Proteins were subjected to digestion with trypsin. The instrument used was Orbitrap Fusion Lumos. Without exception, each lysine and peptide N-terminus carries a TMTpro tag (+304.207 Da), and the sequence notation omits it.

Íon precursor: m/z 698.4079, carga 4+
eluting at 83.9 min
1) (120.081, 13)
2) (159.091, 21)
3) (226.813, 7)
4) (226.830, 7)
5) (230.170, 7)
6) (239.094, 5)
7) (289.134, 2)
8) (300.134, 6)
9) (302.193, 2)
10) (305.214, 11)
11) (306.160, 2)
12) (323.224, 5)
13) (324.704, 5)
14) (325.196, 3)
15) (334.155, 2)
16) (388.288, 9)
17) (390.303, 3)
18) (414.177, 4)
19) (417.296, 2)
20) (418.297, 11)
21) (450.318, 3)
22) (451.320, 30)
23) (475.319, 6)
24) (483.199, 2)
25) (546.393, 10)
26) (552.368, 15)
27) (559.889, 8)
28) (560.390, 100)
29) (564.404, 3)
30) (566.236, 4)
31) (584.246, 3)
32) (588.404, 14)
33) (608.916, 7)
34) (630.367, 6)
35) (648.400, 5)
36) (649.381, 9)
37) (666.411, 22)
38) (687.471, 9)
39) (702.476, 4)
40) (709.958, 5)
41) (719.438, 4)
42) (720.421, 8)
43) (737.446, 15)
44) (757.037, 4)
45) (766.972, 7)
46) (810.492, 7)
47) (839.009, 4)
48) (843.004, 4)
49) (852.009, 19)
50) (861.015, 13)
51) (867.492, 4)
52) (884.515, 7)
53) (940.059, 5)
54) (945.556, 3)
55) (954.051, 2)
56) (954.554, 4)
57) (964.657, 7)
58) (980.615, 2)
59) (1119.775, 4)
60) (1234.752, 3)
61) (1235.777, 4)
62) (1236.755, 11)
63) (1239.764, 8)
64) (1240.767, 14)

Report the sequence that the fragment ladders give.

With m/z 698.4079 and charge 4+, the precursor has a neutral mass of 2789.602 Da.

Take water plus a proton (19.018) as the start and read the y series from the C-terminus:
y1 451.320: +432.302 = K(+304.21)
y2 552.368: +101.048 = T
y3 666.411: +114.043 = N
y4 737.446: +71.035 = A
y5 884.515: +147.069 = F
Interval from the last y ion to the full peptide (MH+): 1906.09 = a stretch of undetermined residues

b ions: N-terminus first, starting mass one proton (1.007):
b1 418.297: +417.290 = L/I with the terminal +304.21
b2 475.319: +57.022 = G
b3 588.404: +113.085 = L/I
b4 687.471: +99.067 = V
b5 1119.775: +432.304 = K(+304.21)

From b 1119.775, y 884.515 and the neutral mass: 787.33 = a stretch of undetermined residues

From these steps alone: LGLVK<gap 787.33>FANTK. I and L are not distinguished.

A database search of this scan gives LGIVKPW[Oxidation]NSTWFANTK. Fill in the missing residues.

787.33 Da is PW[Oxidation]NSTW, whose residues add up to 787.329.
Its calculated mass is 2789.605 Da, and the precursor gives 2789.602.

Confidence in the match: 85%
Interpreted peaks: 120.08 is immonium F, 159.09 is immonium W, 300.13 is internal-PW[Oxidation], 305.21 is whole tag, 306.16 is internal-WF-CO, 324.70 is y_3-H2O++, 325.20 is y_3-NH3++, 334.16 is internal-WF, 390.30 is a_1, 414.18 is internal-PW[Oxidation]N, 418.30 is b_1, 451.32 is y_1, 475.32 is b_2, 552.37 is y_2, 560.39 is b_5++, 588.40 is b_3, 608.92 is b_6++, 648.40 is y_3-H2O, 649.38 is y_3-NH3, 666.41 is y_3, 687.47 is b_4, 709.96 is b_7++, 719.44 is y_4-H2O, 720.42 is y_4-NH3, 737.45 is y_4, 766.97 is b_8++, 810.49 is b_9++, 852.01 is b_10-H2O++, 861.02 is b_10++, 867.49 is y_5-NH3, 884.52 is y_5, 954.05 is b_11++, 954.55 is b_11++ iso1, 1119.78 is b_5